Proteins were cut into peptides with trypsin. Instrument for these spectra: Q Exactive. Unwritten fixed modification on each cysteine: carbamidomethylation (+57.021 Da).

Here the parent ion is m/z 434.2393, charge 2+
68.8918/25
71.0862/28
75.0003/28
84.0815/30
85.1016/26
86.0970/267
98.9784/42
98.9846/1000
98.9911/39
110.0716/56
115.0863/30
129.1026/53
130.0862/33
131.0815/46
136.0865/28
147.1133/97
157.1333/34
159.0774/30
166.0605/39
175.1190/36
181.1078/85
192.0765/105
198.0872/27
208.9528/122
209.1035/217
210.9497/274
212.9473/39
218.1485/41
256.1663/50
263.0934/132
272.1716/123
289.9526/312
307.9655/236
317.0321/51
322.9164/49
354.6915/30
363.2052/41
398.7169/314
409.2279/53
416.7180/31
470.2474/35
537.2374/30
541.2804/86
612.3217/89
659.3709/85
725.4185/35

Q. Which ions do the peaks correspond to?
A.
147.1133 y1 +K
218.1485 y2 +A
659.3709 y6
398.7169 y7++ +H
209.1035 b2 +AH
537.2374 b5 +AEQ
129.1026 y1-H2O
130.0862 y1-NH3
181.1078 a2
84.0815 imm. K-NH3
86.0970 imm. L/I
110.0716 imm. H

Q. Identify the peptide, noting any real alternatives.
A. {"AHAEQLAK": "secure"}

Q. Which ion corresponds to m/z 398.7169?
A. Peak at m/z 398.7169, assigned y7++: the last 7 residues (HAEQLAK), charge 2+.